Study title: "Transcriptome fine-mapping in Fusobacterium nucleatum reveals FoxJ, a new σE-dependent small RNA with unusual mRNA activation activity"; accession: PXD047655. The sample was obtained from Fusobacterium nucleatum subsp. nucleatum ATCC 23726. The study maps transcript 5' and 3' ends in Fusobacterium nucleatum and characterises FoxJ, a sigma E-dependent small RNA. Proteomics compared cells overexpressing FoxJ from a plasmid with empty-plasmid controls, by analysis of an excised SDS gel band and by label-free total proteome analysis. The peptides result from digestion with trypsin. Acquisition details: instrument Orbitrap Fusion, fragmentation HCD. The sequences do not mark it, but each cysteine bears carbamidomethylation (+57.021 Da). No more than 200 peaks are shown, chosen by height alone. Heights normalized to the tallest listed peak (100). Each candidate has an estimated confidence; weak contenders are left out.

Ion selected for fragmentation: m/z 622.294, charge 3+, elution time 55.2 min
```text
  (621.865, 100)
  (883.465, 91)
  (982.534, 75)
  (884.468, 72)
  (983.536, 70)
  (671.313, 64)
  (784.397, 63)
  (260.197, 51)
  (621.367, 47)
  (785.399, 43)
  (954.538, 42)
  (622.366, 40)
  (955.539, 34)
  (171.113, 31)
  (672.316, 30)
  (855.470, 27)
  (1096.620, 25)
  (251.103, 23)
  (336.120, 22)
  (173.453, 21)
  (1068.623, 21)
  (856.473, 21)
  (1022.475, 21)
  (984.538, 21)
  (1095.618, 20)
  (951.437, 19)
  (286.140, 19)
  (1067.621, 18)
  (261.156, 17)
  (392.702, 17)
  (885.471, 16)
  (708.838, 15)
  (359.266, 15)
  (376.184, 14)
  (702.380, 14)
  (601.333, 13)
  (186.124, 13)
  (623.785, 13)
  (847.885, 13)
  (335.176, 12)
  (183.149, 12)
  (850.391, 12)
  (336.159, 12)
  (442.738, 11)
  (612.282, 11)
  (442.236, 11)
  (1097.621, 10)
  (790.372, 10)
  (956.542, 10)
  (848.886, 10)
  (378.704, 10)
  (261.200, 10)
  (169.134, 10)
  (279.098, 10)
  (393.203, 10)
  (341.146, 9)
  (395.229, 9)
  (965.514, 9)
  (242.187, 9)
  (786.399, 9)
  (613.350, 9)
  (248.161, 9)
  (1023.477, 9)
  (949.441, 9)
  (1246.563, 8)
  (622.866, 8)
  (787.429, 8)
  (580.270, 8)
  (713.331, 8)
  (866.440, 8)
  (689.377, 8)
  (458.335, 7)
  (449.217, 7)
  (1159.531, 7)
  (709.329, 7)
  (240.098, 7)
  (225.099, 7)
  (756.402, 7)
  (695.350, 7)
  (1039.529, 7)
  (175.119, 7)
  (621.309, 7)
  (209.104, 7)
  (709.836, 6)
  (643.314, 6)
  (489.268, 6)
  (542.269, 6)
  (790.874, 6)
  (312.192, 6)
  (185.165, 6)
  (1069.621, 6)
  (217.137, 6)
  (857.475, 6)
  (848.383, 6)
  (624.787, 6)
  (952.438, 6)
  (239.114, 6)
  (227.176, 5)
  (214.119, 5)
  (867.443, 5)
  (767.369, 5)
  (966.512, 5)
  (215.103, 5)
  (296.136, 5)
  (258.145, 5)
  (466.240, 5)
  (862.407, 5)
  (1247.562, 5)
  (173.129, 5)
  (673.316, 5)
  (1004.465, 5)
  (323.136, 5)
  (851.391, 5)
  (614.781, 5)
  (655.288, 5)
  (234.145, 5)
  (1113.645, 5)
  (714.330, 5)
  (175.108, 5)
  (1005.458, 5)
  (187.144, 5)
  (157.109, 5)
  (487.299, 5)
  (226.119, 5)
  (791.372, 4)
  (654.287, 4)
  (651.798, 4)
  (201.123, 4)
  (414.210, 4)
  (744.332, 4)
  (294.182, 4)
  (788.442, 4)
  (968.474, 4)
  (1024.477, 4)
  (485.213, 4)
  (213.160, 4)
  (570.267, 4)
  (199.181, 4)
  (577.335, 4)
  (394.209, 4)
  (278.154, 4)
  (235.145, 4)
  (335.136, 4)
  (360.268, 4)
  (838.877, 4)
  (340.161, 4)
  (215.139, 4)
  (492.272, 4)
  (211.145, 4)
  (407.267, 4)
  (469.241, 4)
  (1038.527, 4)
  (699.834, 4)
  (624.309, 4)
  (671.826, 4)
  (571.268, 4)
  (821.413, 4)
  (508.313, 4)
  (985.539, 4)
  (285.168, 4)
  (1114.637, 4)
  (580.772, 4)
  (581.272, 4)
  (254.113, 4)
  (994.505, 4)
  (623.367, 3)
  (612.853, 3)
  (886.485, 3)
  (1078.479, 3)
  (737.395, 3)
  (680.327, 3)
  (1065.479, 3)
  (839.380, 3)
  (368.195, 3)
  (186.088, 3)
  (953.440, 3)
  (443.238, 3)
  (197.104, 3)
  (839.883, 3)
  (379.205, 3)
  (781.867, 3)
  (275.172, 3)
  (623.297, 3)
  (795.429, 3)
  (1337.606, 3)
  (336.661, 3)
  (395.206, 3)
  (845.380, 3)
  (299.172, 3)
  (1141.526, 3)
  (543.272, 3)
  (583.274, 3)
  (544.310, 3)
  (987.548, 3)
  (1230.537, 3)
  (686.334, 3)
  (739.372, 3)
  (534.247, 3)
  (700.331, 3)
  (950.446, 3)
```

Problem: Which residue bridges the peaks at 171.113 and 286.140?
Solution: Spacing 115.027 -> aspartate (D), residue mass 115.027.

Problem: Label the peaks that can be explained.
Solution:
* 171.113 = b2
* 258.145 = a3
* 278.154 = y2
* 286.140 = b3
* 296.136 = int(SHA)
* 335.136 = int(YNG)
* 335.176 = y3
* 336.120 = int(DYG)
* 340.161 = int(THT)
* 395.206 = int(GLSH)
* 449.217 = y4
* 580.270 = y10++
* 580.772 = y10++ 13C
* 581.272 = y10++ 13C2
* 612.282 = y5
* 614.781 = y11-H2O++
* 680.327 = y12++
* 699.834 = b13-H2O++
* 700.331 = b13-H2O++ 13C
* 708.838 = b13++
* 713.331 = y6
* 714.330 = y6 13C
* 790.372 = y14++
* 790.874 = y14++ 13C
* 791.372 = y14++ 13C2
* 838.877 = y15-H2O++
* 839.380 = y15-H2O++ 13C
* 839.883 = y15-H2O++ 13C2
* 847.885 = y15++
* 848.383 = y15++ 13C
* 848.886 = y15++ 13C2
* 850.391 = y7
* 851.391 = y7 13C
* 951.437 = y8
* 952.438 = y8 13C
* 953.440 = y8 13C2
* 1004.465 = y9-H2O
* 1022.475 = y9
* 1023.477 = y9 13C
* 1024.477 = y9 13C2
* 1141.526 = y10-H2O
* 1159.531 = y10
* 1246.563 = y11
* 1247.562 = y11 13C

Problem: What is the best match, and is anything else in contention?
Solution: AVDYGLSHATHTYNGMK (prob. 99%)
Probable co-eluting peptide: RQEQEIVVLK/2 at m/z 621.36, with y2 260.197, b2 285.168, y3 359.266, b3 414.210, y4 458.335, b4 542.269, b5 671.313, b6 784.397, b7 883.465, b8 982.534, b9 1095.618